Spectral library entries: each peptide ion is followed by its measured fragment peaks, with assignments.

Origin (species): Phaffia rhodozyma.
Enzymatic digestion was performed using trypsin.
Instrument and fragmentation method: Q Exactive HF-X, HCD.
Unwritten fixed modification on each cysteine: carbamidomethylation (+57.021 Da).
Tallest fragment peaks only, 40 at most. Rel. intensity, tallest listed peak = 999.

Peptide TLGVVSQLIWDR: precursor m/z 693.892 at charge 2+
112.947 25
129.102 95 int. GV-28
130.290 21
143.118 23
157.097 44 int. GV
175.119 241 y1
184.073 48
187.144 999 a2
211.144 23
215.139 422 b2
254.150 41 b3-18
256.165 36 int. GVV
270.181 43 int. LGV
272.160 632 b3
287.114 42
290.145 66 y2
294.181 25
325.223 22
326.207 22
329.182 32 int. SQL
339.202 29
343.234 246 a4
353.218 52 b4-18
371.228 193 b4
400.198 28
442.303 27 a5
452.285 39 b5-18
459.198 29 y3-17
470.297 33 b5
476.225 220 y3
589.309 170 y4
702.393 163 y5
813.426 24 y6-17
830.452 116 y6
917.484 676 y7
998.539 25 y8-18
1016.552 810 y8
1115.620 87 y9
1155.617 21 y10-17
1172.642 685 y10
Est. probability: 99%

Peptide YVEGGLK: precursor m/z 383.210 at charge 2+
110.071 349
119.089 71
120.081 83
129.102 316 y1-18
130.086 88 y1-17
131.081 50
132.102 49
136.076 999 imm(Y)
147.113 170 y1
156.077 43
159.076 57
173.092 70
173.128 71
175.119 64
204.134 95
235.144 527 a2
244.093 75 int. EGG
249.160 74
263.139 66 b2
268.978 96
270.993 58
285.009 145
294.684 105
303.689 179
308.681 51
313.041 45
317.687 74
326.693 56
332.193 46
351.184 44
374.239 132 y4
399.260 84
445.278 42
485.272 137 y5-18
488.283 58
503.282 421 y5
517.261 50
566.338 46
602.350 214 y6
629.303 66
Est. probability: 99%

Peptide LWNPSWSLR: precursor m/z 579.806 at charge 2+
110.072 182
120.081 295
129.102 119
130.065 97
136.076 118
141.102 502
144.826 206
144.834 170
158.092 244 y1-17
159.091 201 imm(W)
159.113 136
175.119 850 y1
177.102 102
184.073 234
187.087 206
201.123 144 int. SL
205.097 164
209.103 192
240.134 135
272.175 407 a2
284.103 122
300.170 425 b2
305.160 201
362.182 542
373.204 108 y6(2+)
377.218 268
379.208 104
463.230 320
480.257 91
500.261 133
535.299 355
542.766 95
544.287 148 y4-17
545.271 125
557.277 103
561.314 544 y4
562.298 626
648.345 98 y5
745.399 999 y6
859.441 889 y7
Est. probability: 99%

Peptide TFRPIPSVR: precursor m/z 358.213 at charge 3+
110.071 954
120.081 316 imm(F)
129.102 489
130.086 423
138.066 54
147.113 398
159.092 92
165.077 50
175.119 90 y1
195.088 40
197.105 156
203.116 53 b3(2+)
217.133 116
221.128 94 a2
229.640 120 y4(2+)
237.645 71
245.128 99
276.170 39
284.139 60
294.183 243
296.150 646
324.145 999
339.250 71
361.219 148 y3
391.233 357
405.224 131 b3
412.758 47 y7(2+)
421.197 89
431.207 118
440.261 43 y4-18
458.272 344 y4
486.291 55 y8(2+)
486.319 59
540.271 59
559.302 42
560.285 45
568.266 110
577.313 221
587.366 85 a5
615.360 59 b5
Est. probability: 99%